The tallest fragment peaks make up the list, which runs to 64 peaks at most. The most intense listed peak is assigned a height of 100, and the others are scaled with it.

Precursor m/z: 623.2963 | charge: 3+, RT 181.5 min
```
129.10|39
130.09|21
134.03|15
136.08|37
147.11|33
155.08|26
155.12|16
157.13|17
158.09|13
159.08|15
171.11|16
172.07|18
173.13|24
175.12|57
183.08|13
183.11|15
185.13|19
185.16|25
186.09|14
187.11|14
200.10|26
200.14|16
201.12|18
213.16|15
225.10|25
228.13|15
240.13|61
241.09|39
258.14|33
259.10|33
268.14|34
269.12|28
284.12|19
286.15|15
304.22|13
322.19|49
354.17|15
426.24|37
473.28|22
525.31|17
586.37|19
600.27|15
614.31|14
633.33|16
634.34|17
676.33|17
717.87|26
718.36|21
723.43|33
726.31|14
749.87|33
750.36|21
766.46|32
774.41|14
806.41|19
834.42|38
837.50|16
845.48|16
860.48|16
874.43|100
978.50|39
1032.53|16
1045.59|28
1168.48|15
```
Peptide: ERPPSC[Carboxymethyl]C[Carboxymethyl]AAAGALLQHK (probable, 90%)
Modifications: carboxymethylation on C6 and carboxymethylation on C7; Monoisotopic mass: 1866.8717 Da; Share of listed intensity explained: 15%; Backbone bonds with an ion: 5 of 16; Protein: IQ motif and SEC7 domain-containing protein 3 (IQSEC3, U3DB80); Organism: Callithrix jacchus; Precursor neutral mass: 1866.867 Da; Order taken from the database: E1-R2, P3-A9, G11-L13, L14-H16
Interpreted peaks: 129.10 [y1-H2O], 130.09 [y1-NH3], 147.11 [y1], 268.14 [b2-H2O], 269.12 [b2-NH3], 286.15 [b2], 525.31 [y4], 766.46 [y7], 837.50 [y8]
Likely interfering peptide: ASVLFDTM[Oxidation]QHHLALNR (3+), giving 159.08 [b2], 175.12 [y1], 258.14 [b3], 473.28 [y4], 586.37 [y5], 723.43 [y6], 860.48 [y7]

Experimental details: Species in the dataset: Callithrix jacchus and Mus musculus. The sample was digested using trypsin. Fragmentation was carried out by HCD, with Q Exactive HF-X as the instrument.